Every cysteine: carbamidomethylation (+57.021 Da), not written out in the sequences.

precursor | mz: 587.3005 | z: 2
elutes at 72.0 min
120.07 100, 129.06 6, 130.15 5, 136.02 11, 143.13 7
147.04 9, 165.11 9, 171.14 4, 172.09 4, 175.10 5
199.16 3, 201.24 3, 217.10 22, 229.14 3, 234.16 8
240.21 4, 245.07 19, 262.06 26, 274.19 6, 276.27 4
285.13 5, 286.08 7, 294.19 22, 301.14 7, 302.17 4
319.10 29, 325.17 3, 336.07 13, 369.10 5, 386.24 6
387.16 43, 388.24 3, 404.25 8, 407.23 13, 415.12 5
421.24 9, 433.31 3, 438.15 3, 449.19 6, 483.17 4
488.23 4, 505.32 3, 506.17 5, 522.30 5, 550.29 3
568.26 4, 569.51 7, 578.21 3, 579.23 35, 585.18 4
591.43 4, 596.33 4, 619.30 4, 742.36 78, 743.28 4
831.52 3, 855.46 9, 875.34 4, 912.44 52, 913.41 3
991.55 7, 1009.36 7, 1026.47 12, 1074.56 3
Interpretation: FNGLYGDIFK, 99%
Chemical formula: C57H80N12O15; Monoisotopic mass: 1172.5866 Da; Precursor mass error: -0.1 ppm; Bonds covered: 9 of 9; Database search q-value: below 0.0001; Measured neutral mass: 1172.586 Da
Matched peaks: 147.04 [y1] | 294.19 [y2] | 407.23 [y3] | 522.30 [y4] | 579.23 [y5] | 742.36 [y6] | 855.46 [y7] | 912.44 [y8] | 1026.47 [y9] | 262.06 [b2] | 319.10 [b3] | 129.06 [y1-H2O] | 245.07 [b2-NH3] | 301.14 [b3-H2O] | 415.12 [b4-NH3] | 234.16 [a2] | 404.25 [a4] | 136.02 [imm. Y] | 743.28 [y6 iso1] | 913.41 [y8 iso1]

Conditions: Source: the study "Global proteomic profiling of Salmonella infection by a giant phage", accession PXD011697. Source organism: Salmonella phage SPN3US. Experimental condition: material: cells; medium: M9CA medium with glucose. Proteins were subjected to digestion with trypsin. Mass spectrometer used: Orbitrap Fusion Lumos. Expect fragment mass errors of up to 0.5 m/z.